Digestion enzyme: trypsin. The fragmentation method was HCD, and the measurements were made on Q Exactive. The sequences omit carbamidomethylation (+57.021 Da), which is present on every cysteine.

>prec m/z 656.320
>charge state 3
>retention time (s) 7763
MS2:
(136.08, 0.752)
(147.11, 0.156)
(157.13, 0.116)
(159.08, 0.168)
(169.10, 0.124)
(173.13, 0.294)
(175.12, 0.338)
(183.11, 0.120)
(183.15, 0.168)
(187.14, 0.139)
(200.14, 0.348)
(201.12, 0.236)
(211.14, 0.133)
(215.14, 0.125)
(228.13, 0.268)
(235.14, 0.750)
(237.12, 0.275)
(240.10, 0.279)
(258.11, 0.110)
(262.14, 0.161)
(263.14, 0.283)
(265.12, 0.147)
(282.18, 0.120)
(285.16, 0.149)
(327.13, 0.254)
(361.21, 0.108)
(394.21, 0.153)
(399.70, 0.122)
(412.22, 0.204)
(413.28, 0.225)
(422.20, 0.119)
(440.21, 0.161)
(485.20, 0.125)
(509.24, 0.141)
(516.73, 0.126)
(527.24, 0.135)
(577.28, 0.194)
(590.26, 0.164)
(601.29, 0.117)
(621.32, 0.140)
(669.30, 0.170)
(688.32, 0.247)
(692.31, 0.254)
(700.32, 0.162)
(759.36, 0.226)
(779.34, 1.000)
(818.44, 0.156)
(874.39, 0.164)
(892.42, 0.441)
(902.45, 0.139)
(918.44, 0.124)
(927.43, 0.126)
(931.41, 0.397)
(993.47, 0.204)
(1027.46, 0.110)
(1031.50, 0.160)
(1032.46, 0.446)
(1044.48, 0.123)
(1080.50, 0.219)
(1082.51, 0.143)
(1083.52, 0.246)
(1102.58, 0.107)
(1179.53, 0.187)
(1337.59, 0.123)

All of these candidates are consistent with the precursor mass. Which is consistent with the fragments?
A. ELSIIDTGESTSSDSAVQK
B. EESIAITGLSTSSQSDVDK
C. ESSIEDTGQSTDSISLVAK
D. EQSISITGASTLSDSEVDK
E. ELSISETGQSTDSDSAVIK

D; EQSISITGASTLSDSEVDK. Matched b and y fragment ions: 1 for A, 5 for B, 1 for C, 10 for D and 1 for E.

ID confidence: 0.99
Matched peaks: 147.11: y_1; 262.14: y_2; 361.21: y_3; 577.28: y_5; 692.31: y_6; 779.34: y_7; 892.42: y_8; 993.47: y_9; 1080.50: y_10; 258.11: b_2; 240.10: b_2-H2O; 327.13: b_3-H2O; 440.21: b_4-H2O; 527.24: b_5-H2O